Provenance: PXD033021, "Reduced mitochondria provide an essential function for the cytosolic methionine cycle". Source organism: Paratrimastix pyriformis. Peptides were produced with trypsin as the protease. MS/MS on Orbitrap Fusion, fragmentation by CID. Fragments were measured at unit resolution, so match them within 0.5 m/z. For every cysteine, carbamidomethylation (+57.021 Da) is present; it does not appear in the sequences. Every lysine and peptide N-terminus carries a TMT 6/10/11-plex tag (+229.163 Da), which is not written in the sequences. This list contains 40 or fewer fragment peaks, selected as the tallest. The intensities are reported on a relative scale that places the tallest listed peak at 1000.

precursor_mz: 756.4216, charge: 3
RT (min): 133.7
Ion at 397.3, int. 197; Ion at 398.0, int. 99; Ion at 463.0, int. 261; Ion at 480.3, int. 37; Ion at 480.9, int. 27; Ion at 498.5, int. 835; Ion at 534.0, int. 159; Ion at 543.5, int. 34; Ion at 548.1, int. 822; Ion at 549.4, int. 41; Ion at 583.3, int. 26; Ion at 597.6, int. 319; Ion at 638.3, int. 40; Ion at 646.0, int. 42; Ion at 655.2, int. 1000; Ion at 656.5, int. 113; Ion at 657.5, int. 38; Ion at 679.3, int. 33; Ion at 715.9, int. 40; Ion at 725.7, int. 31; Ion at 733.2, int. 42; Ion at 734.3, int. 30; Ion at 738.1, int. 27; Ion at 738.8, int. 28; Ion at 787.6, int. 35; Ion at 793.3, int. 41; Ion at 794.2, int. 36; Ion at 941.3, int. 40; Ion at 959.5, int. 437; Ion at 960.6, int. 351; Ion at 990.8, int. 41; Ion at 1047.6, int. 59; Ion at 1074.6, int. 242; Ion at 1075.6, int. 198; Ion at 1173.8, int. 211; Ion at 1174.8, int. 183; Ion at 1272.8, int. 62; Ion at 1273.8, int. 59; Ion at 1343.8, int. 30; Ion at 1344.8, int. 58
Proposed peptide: LLSLHMAVVDPESMQVIR (high, 99%)
Elemental formula: C97[13C]4H172N25[15N]O28S2; Calculated mass: 2266.2380 Da; Precursor error: +2.2 ppm; Share of listed intensity explained: 81%; Bonds covered: 10 of 17; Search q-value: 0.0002; From protein: ZZ-type domain-containing protein (PAPYR_6904, A0ABQ8UJT9); Residues: 632-649; Taxon: Paratrimastix pyriformis; Observed mass: 2266.243 Da
Annotated peaks:
- 397.3: b5^2+
- 463.0: b6^2+
- 480.3: y8^2+
- 498.5: b7^2+
- 543.5: b3
- 548.1: b8^2+
- 597.6: b9^2+
- 655.2: b10^2+
- 656.5: b4
- 657.5: b4 isotope
- 733.2: y6
- 738.1: y13^2+
- 959.5: y8
- 990.8: b16^2+
- 1074.6: y9
- 1075.6: y9 isotope
- 1173.8: y10
- 1174.8: y10 isotope
- 1272.8: y11
- 1273.8: y11 isotope
- 1343.8: y12